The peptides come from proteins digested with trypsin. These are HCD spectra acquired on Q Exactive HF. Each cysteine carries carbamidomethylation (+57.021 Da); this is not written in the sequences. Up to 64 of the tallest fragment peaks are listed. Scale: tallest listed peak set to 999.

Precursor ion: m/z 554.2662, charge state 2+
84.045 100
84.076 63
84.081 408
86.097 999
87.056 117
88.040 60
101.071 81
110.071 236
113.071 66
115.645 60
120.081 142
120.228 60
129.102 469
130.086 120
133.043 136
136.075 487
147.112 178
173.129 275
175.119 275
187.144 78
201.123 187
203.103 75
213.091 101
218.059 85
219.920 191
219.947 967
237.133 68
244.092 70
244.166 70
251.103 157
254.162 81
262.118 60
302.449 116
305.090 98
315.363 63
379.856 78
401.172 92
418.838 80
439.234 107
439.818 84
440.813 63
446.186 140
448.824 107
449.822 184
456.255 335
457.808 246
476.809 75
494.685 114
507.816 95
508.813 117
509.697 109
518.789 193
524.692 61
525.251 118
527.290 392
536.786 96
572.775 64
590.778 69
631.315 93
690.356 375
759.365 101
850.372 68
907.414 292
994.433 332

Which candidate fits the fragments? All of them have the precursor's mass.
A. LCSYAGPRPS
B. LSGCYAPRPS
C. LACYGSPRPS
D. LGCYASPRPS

Best fit: B

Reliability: very high, 99%
Matched peaks: 86.097 -> imm L/I, 88.040 -> y1-H2O+, 133.043 -> imm C(cam), 136.075 -> imm Y, 173.129 -> a2+, 201.123 -> b2+, 203.103 -> y2+, 305.090 -> internal SGC, 439.234 -> y4-NH3+, 456.255 -> y4+, 527.290 -> y5+, 690.356 -> y6+, 850.372 -> y7+, 907.414 -> y8+, 994.433 -> y9+